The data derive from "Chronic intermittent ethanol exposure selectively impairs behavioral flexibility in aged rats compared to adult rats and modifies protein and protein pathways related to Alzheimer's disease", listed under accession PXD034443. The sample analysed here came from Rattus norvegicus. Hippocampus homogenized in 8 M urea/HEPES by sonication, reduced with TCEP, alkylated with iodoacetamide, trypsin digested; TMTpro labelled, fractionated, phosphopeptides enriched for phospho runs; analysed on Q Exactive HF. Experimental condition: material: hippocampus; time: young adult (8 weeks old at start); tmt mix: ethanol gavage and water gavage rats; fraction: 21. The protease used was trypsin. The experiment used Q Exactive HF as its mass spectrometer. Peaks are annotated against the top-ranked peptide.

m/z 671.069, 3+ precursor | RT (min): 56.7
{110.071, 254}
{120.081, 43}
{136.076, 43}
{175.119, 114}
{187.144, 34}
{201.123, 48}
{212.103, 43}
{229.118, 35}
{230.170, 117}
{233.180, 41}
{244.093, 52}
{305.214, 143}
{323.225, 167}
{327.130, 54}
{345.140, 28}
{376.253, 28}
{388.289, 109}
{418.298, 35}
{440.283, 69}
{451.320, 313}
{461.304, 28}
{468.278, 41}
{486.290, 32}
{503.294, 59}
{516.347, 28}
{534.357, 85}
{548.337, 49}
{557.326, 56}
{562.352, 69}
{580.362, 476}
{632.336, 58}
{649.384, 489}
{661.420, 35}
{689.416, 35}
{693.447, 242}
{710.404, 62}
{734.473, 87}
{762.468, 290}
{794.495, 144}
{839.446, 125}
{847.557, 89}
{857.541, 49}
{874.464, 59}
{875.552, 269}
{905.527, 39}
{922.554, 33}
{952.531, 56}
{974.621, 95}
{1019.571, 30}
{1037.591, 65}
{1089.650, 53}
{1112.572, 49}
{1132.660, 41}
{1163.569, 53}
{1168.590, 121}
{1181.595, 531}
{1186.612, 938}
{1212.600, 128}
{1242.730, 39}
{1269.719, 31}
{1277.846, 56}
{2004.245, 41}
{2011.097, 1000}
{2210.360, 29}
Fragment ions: 451.320: y(1), 580.362: y(2), 693.447: y(3), 794.495: y(4), 922.554: y(5), 534.357: b(2), 649.384: b(3), 762.468: b(4), 875.552: b(5), 974.621: b(6), 1089.650: b(7), 562.352: y(2)-H2O, 905.527: y(5)-NH3, 1019.571: y(6)-H2O, 516.347: b(2)-H2O, 857.541: b(5)-H2O, 734.473: a(4), 847.557: a(5), 327.130: int. DQT-H2O, 345.140: int. DQT, 661.420: int. K[+304.2071]DL, 305.214: cleaved tag
Best candidate: TK[+304.2071]DLIVDQTIEK[+304.2071] - 0.50; or TK[+304.2071]DLLVDQTIEK[+304.2071] - 0.50
Precursor neutral mass: 2010.185 Da